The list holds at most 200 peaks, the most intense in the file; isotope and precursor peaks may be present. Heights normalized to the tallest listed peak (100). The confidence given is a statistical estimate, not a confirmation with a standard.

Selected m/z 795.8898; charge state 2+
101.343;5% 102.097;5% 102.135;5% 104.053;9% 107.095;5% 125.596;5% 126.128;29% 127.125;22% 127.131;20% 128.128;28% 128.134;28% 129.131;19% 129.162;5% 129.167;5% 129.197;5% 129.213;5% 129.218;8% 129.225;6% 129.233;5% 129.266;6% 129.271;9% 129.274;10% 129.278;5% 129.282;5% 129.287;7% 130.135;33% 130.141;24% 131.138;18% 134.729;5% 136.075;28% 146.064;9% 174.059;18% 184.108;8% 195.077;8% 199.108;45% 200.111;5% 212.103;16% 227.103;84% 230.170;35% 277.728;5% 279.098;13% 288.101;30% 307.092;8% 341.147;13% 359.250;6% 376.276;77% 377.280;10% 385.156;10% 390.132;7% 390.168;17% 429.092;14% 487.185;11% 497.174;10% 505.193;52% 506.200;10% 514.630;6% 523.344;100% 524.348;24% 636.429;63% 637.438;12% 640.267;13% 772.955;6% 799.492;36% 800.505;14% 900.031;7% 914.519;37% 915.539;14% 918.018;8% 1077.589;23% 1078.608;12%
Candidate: (+42.01)-MNPEYDYLFK(+229.16)
Certainty: near certain
Other contenders: -
Modifications: acetylation on the N-terminus and a TMT 6/10/11-plex tag on K10 | Monoisotopic mass: 1589.7639 Da | Precursor error: +0.7 ppm | Share of listed intensity explained: 81% | Observed mass: 1589.765 Da
Matched peaks:
104.053 immonium M
126.128 tag reporter
127.125 tag reporter
127.131 tag reporter
128.128 tag reporter
128.134 tag reporter
129.131 tag reporter
130.135 tag reporter
130.141 tag reporter
131.138 tag reporter
136.075 immonium Y
146.064 a1
174.059 b1
184.108 internal NP-CO
199.108 internal PE-CO
200.111 internal PE-CO M+1
212.103 internal NP
227.103 internal PE
230.170 cleaved tag
279.098 internal YD
288.101 b2
341.147 internal NPE
359.250 y1-NH3
376.276 y1
377.280 y1 M+1
385.156 b3
390.168 internal PEY
497.174 b4-NH3
505.193 internal PEYD
506.200 internal PEYD M+1
523.344 y2
524.348 y2 M+1
636.429 y3
637.438 y3 M+1
799.492 y4
914.519 y5
1077.589 y6

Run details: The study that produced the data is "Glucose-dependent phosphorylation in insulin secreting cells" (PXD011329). Sample from Rattus norvegicus. The study asks how glucose stimulation changes protein phosphorylation and kinase activity over time in insulin-secreting rat beta-cells. INS-1E cells were exposed to high glucose (16.7 mM) or kept at low glucose (2.5 mM) for 5, 30 and 60 min. Samples were TMT10plex-multiplexed, so each run holds several conditions, and both phospho-enriched and non-enriched fractions were analysed. RIPA lysis, TCEP reduction, iodoacetamide alkylation, methanol/chloroform precipitation, trypsin/LysC digestion, TMT10plex labelling and pooling, TiO2 phosphopeptide enrichment; nano RP-LC MS/MS on an LTQ Orbitrap Elite with C18 PepMap columns. The sample: strain: INS-1E; material: cell lysate; medium: Krebs-Ringer bicarbonate HEPES buffer; multiplexed conditions: high glucose 16.7 mM and low glucose 2.5 mM at 5, 30 and 60 min. Digested with trypsin. Mass spectrometer used: LTQ Orbitrap Elite.